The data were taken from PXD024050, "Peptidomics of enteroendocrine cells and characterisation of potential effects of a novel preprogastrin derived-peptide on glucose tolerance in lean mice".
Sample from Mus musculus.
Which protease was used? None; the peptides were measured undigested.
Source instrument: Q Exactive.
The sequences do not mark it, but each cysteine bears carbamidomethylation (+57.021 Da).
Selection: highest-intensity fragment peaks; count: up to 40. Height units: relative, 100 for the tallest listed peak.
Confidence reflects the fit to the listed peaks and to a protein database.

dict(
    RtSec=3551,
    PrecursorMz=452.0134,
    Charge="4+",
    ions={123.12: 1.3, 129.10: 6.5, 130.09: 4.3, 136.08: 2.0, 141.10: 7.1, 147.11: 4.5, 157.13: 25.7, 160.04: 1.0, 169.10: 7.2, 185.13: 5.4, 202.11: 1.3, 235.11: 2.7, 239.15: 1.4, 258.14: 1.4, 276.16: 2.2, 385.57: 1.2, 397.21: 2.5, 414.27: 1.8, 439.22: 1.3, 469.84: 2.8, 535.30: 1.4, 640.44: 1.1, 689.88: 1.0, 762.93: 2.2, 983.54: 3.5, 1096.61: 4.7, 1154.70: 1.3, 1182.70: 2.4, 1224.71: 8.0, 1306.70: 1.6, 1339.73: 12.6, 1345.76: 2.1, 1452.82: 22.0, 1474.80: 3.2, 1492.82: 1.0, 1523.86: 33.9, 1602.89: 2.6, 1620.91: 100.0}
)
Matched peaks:
m/z 147.11: y1 +K
m/z 276.16: y2 +E
m/z 439.22: y3 +Y
m/z 983.54: y7
m/z 1096.61: y8 +L
m/z 1224.71: y9 +K
m/z 1339.73: y10 +D
m/z 1452.82: y11 +L
m/z 1523.86: y12 +A
m/z 1620.91: y13 +P
m/z 185.13: b2 +AI
m/z 129.10: y1-H2O
m/z 130.09: y1-NH3
m/z 258.14: y2-H2O
m/z 1602.89: y13-H2O
m/z 157.13: a2
m/z 141.10: PA-CO internal
m/z 169.10: PA internal
m/z 397.21: PALD internal
m/z 136.08: immonium Y
Sequence: AIPALDKLQRFLYEK
ID confidence: confident, 99%
PTMs: none; Molecular formula: C85H137N21O22; Monoisotopic mass: 1804.0247 Da; Mass error: -0.1 ppm; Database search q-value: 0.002; Source protein: Gastrokine-2 (Gkn2, Q9CQS6); Residues: 90-104; Taxon: Mus musculus; Measured neutral mass: 1804.024 Da; Residues whose order the peaks leave open: A1-I2, Q9-L12